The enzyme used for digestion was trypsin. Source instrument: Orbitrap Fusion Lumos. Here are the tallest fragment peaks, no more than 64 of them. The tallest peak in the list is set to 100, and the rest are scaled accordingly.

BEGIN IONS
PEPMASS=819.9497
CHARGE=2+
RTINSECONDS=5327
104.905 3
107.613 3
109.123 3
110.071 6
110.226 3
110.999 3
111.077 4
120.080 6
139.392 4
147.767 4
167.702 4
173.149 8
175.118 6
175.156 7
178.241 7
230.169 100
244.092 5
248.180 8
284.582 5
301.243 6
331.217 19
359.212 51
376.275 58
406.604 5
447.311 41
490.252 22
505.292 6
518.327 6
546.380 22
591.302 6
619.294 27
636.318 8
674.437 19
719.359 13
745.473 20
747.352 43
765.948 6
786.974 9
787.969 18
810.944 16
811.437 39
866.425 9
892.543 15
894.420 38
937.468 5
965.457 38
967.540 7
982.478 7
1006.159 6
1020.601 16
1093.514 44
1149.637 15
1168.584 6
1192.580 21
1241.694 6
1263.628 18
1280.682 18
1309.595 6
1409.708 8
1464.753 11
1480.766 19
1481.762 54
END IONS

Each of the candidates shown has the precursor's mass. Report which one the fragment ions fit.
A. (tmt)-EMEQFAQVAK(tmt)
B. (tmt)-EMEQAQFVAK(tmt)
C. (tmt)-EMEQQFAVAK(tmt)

Option: A; peptide: (tmt)-EMEQFAQVAK(tmt). Matched b and y ion counts: 18 for A, 14 for B and 14 for C.

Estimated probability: 99%
Fragment assignments:
whole tag: 230.17
y(1): 376.28
b(1): 359.21
b(7): 1093.51
b(4): 747.35
y(2): 447.31
precursor-NH3 2+: 811.44
b(6): 965.46
b(5): 894.42
b(3): 619.29
y(3): 546.38
b(2): 490.25
b(8): 1192.58
y(5): 745.47
y(4): 674.44
a(1): 331.22
b(9): 1263.63
y(9): 1280.68
y(7): 1020.60
precursor-H2O 2+: 810.94
y(8): 1149.64
y(6): 892.54
a(4): 719.36
a(5): 866.43
imm. F: 120.08
a(3): 591.30
a(6): 937.47